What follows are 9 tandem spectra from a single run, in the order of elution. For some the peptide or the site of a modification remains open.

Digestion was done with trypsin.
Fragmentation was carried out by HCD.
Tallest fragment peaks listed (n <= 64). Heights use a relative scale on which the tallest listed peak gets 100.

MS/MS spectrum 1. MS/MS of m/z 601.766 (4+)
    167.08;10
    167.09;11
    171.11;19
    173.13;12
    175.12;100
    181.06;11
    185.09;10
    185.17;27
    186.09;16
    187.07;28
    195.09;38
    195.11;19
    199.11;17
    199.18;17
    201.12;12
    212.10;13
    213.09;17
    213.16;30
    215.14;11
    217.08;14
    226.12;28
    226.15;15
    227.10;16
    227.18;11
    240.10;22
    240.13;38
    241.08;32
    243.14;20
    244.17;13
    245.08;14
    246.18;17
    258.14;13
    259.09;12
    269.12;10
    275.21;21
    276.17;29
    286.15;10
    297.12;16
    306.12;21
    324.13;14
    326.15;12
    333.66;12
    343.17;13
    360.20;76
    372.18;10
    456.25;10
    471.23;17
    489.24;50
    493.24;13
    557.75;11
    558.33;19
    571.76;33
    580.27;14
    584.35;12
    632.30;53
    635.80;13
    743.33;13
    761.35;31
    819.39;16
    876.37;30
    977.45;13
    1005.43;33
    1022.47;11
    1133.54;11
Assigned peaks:
internal PS-H2O	167.08
a(2)	167.09
y(1)	175.12
internal PS	185.09
internal GQ	186.09
internal GE	187.07
b(2)	195.09
internal ED-CO	217.08
internal EK-H2O	240.13
internal EE-H2O	241.08
internal ED	245.08
internal EK	258.14
internal EE	259.09
y(2)-NH3	286.15
b(3)-H2O	306.12
b(3)	324.13
b(5)²⁺	333.66
y(3)-NH3	343.17
y(3)	360.20
y(4)-H2O	471.23
y(4)	489.24
b(9)²⁺	571.76
y(5)	632.30
b(10)²⁺	635.80
y(6)-H2O	743.33
y(6)	761.35
y(7)	876.37
Plausible peptides:
  HGEWRPSYEKEEDEE(me)EGQR [0.90]
Calculated mass: 2403.0363 Da
Explained intensity: 54%
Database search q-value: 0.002
Order not fixed by the main ion series: H1-G2, W4-R5, P6-E9, G17-Q18

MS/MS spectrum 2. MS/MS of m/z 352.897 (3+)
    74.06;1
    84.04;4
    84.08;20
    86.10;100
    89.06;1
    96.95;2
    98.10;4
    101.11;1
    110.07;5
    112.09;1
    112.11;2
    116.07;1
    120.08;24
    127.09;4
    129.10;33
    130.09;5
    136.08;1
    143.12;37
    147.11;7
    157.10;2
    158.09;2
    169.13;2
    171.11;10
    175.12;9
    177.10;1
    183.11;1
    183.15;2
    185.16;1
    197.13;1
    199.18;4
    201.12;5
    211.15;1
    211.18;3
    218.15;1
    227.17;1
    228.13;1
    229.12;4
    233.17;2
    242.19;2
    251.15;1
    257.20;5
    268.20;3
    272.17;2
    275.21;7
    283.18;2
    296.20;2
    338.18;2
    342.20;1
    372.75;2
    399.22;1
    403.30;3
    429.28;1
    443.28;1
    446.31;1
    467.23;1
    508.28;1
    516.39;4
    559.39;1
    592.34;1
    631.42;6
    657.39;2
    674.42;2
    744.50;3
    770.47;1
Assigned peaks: none made
Plausible peptides: unidentified

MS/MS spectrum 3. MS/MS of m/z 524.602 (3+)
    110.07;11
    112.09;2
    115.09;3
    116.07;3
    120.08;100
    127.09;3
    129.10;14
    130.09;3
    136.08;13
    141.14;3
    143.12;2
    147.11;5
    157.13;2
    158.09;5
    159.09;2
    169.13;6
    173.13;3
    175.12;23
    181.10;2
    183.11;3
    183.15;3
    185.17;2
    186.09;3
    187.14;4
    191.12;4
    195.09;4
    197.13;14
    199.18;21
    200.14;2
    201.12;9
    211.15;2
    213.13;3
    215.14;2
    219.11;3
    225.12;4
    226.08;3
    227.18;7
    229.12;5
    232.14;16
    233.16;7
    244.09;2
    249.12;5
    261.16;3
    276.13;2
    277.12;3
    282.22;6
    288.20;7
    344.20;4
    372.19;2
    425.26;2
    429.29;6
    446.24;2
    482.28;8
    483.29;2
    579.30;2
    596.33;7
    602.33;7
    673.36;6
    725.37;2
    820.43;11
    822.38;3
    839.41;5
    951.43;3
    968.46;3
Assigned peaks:
imm. H	110.07
imm. R-NH3	112.09
imm. F	120.08
y(1)-NH3	158.09
internal LT(-h2o)-CO	169.13
y(1)	175.12
internal GH	195.09
internal LT(-h2o)	197.13
y(3)²⁺	213.13
internal EN-H2O	226.08
a(2)	233.16
internal EN	244.09
internal FE-CO	249.12
b(2)	261.16
internal FE	277.12
y(2)	288.20
b(3)	344.20
y(3)	425.26
y(4)	482.28
y(5)-NH3	579.30
y(5)	596.33
y(6)	725.37
y(7)-NH3	822.38
y(7)	839.41
y(8)-NH3	951.43
y(8)	968.46
Plausible peptides:
  FLT(-h2o)LFENENGHIR [0.85]
  something else [0.15]
Calculated mass: 1570.7892 Da
Explained intensity: 55%
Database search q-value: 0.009
Order not fixed by the main ion series: F1-L2, L4-F5

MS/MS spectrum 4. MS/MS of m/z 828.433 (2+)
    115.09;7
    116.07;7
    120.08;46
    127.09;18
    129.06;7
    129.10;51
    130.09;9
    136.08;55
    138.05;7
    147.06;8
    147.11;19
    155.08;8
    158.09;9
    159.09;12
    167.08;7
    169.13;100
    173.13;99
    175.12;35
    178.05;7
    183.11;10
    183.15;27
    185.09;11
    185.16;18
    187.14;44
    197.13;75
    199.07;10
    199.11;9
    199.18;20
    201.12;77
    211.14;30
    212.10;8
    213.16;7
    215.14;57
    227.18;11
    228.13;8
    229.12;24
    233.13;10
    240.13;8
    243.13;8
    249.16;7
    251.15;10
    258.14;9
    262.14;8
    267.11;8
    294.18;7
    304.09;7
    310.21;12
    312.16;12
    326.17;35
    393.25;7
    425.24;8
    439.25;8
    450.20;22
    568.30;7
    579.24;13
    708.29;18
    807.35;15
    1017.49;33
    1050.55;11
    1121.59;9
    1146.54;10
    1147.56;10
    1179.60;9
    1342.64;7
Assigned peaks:
y(1)-H2O	129.10
y(1)-NH3	130.09
y(1)	147.11
a(2)	173.13
b(2)-H2O	183.11
b(2)	201.12
y(2)-H2O	258.14
internal LPV	310.21
internal PVE	326.17
b(4)-H2O	393.25
internal LPVE	439.25
y(3)	450.20
internal PLVEE	568.30
y(4)	579.24
y(5)	708.29
y(6)	807.35
y(8)	1017.49
y(9)	1146.54
Plausible peptides:
  SLLPVEPLVEEC(pam)EK [0.75]
  something else [0.25]

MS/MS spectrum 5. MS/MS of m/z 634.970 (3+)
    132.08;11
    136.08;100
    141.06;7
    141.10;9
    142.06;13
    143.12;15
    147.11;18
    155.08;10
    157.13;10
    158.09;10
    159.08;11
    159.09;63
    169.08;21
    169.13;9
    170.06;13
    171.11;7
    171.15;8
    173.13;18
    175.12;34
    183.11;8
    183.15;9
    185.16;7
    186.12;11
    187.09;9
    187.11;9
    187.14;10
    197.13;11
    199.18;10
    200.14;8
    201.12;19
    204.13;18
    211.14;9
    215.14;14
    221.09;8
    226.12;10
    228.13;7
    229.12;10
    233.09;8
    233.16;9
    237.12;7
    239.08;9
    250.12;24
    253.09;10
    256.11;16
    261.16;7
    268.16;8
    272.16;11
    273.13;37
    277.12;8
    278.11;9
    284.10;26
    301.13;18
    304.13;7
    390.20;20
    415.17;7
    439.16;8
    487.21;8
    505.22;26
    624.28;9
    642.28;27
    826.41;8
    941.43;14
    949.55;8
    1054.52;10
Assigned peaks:
imm. Y	136.08
internal TG-H2O	141.06
internal GL-CO	143.12
y(1)	147.11
internal TG	159.08
imm. W	159.09
internal GL	171.11
y(2)-H2O	186.12
y(4)-NH3²⁺	187.09
y(2)-NH3	187.11
internal ID-CO	201.12
y(2)	204.13
internal ID	229.12
internal NY-CO	250.12
internal HN(deam)	253.09
a(2)	273.13
internal NY	278.11
b(2)-NH3	284.10
b(2)	301.13
y(4)	390.20
b(3)	415.17
internal HN(deam)GE	439.16
y(5)-H2O	487.21
y(5)	505.22
y(6)-H2O	624.28
y(6)	642.28
y(8)	826.41
y(9)	941.43
y(10)	1054.52
Plausible peptides:
  NWNYTGLIDAIHN(deam)GEGK [0.98]
Calculated mass: 1901.8908 Da
Explained intensity: 60%
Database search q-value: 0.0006
Order not fixed by the main ion series: N1-W2, Y4-L7, A10-I11, G14-E15

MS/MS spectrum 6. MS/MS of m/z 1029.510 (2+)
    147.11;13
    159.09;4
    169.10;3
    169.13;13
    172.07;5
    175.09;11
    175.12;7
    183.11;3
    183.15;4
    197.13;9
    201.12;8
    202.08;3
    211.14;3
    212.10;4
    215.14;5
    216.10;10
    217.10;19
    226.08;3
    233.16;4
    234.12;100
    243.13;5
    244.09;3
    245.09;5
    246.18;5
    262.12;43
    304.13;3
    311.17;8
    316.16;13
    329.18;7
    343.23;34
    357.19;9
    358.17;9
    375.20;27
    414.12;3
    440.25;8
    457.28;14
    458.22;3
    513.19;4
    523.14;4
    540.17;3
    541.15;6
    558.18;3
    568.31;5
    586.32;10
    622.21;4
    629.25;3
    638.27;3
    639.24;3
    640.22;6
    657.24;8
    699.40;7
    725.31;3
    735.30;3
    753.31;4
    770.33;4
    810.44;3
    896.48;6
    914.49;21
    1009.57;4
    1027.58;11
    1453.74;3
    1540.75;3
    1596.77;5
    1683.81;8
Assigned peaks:
y(1)	147.11
internal PV-CO	169.13
internal LS-H2O	183.11
internal PV	197.13
internal LS	201.12
internal NP	212.10
internal IE-CO	215.14
internal SQ	216.10
internal EN-H2O	226.08
a(2)	234.12
internal IE	243.13
internal EN	244.09
b(2)-NH3	245.09
y(2)	246.18
b(2)	262.12
internal NPV	311.17
internal ISQ	329.18
y(3)	343.23
b(3)-H2O	357.19
b(3)-NH3	358.17
b(3)	375.20
internal SD(-h2o)DN	414.12
y(4)-NH3	440.25
y(4)	457.28
internal SQIE	458.22
y(5)-H2O	568.31
y(5)	586.32
y(6)	699.40
y(7)-NH3	810.44
y(8)-H2O	896.48
y(8)	914.49
y(9)-H2O	1009.57
y(9)	1027.58
y(16)	1683.81
Plausible peptides:
  NFLSGSD(-h2o)DNVISQIENPVK [0.35]
  NFLSGSDD(-h2o)NVISQIENPVK [0.35]
  NFLSGS(-h2o)DDNVISQIENPVK [0.10]
  something else [0.20]

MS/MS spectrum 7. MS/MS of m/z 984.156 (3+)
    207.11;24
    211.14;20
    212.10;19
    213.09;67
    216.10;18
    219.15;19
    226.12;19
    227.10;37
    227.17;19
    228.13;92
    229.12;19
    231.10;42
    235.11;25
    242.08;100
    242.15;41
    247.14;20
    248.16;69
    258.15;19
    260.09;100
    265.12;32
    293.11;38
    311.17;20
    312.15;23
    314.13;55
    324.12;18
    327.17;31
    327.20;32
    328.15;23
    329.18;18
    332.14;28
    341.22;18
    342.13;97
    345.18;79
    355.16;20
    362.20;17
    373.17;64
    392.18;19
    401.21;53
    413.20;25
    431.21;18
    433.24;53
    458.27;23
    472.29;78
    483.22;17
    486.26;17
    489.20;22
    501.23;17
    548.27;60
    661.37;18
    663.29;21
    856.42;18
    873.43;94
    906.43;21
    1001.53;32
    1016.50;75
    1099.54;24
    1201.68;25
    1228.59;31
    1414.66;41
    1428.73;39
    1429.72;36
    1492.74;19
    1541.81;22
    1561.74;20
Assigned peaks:
internal GAV	228.13
b(3)-H2O	242.08
internal LGA	242.15
y(2)	248.16
internal IGS	258.15
b(3)	260.09
internal TET-H2O	314.13
internal GAVT	329.18
internal TET	332.14
internal LGAV	341.22
y(3)-NH3	345.18
b(4)-H2O	355.16
y(3)	362.20
b(4)	373.17
internal VTET	431.21
y(4)	433.24
b(5)	486.26
y(5)	548.27
y(6)	663.29
y(8)	873.43
y(9)	1001.53
y(14)-CH4SO	1428.73
y(14)	1492.74
y(15)-CH4SO	1541.81
Plausible peptides:
  GSDILGAVTETVSDIGSSM(ox)IKPIDN(deam)ANTK [0.90]
Calculated mass: 2949.4489 Da
Explained intensity: 47%
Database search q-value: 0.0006
Order not fixed by the main ion series: G1-D3, G6-I15, G16-I20, P22-I23, T28-K29

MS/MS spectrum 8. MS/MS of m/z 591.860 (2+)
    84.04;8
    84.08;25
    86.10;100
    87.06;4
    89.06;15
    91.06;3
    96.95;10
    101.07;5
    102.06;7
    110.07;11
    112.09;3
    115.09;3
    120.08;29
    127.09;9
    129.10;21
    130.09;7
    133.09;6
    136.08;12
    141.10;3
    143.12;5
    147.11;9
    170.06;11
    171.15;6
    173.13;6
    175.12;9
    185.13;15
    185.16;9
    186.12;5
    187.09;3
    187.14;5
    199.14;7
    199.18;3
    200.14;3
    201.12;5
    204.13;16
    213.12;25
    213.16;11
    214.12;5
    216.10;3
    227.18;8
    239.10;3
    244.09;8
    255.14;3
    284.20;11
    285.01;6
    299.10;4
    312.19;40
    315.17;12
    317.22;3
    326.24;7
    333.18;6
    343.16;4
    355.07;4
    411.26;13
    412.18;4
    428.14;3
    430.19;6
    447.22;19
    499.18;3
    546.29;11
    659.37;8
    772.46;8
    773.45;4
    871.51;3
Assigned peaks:
imm. E-H2O	84.04
imm. K-NH3	84.08
imm. L/I	86.10
imm. N	87.06
imm. E	102.06
y(1)-H2O	129.10
y(1)-NH3	130.09
y(1)	147.11
internal VV-CO	171.15
a(2)	185.13
internal IV-CO	185.16
y(2)-H2O	186.12
internal VV	199.14
internal LL-CO	199.18
y(2)	204.13
b(2)	213.12
internal IV	213.16
internal NE-CO	216.10
internal LL	227.18
internal NE	244.09
a(3)	284.20
b(3)	312.19
y(3)-H2O	315.17
internal VLL	326.24
y(3)	333.18
internal VNE	343.16
b(4)	411.26
y(4)-NH3	430.19
y(4)	447.22
y(5)	546.29
y(6)	659.37
y(7)	772.46
Plausible peptides:
  (fo)-AIVVLLVNEGK [0.90]
Calculated mass: 1181.7020 Da
Explained intensity: 68%
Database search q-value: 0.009
Order not fixed by the main ion series: A1-I2

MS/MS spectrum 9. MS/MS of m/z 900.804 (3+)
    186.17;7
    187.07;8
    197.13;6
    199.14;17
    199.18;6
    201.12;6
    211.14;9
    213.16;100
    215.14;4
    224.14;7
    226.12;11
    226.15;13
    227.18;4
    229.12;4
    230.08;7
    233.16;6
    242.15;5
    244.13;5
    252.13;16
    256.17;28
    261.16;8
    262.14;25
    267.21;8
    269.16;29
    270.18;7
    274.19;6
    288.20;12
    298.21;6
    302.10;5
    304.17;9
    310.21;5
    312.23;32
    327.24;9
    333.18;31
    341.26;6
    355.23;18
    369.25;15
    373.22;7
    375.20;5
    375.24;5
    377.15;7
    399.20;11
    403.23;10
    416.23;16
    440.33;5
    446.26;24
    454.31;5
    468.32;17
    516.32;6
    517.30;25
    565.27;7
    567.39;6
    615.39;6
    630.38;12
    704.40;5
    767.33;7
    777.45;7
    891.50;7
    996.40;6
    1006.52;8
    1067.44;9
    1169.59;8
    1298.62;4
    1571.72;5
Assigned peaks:
internal GE	187.07
internal VV	199.14
b(2)	213.16
internal DN	230.08
internal FL-CO	233.16
y(2)-H2O	244.13
internal VVG	256.17
internal FL	261.16
y(2)	262.14
internal PK(carb)	269.16
internal VVV	298.21
internal GVF	304.17
b(3)	312.23
y(3)	333.18
internal VVVG	355.23
internal LALA	369.25
internal DNF	377.15
internal VGVF	403.23
internal FPK(carb)	416.23
a(5)	440.33
y(4)	446.26
b(5)	468.32
y(5)	517.30
b(6)	567.39
y(6)	630.38
y(7)	777.45
y(8)	891.50
y(9)	1006.52
y(10)	1169.59
y(11)	1298.62
y(14)	1571.72
Plausible peptides:
  IVVVGVFPK(carb)FSGEEYDNFLALADK [0.90]
Calculated mass: 2699.3847 Da
Explained intensity: 69%
Order not fixed by the main ion series: I1-V2, V4-G5, F7-F10, S11-E13, D23-K24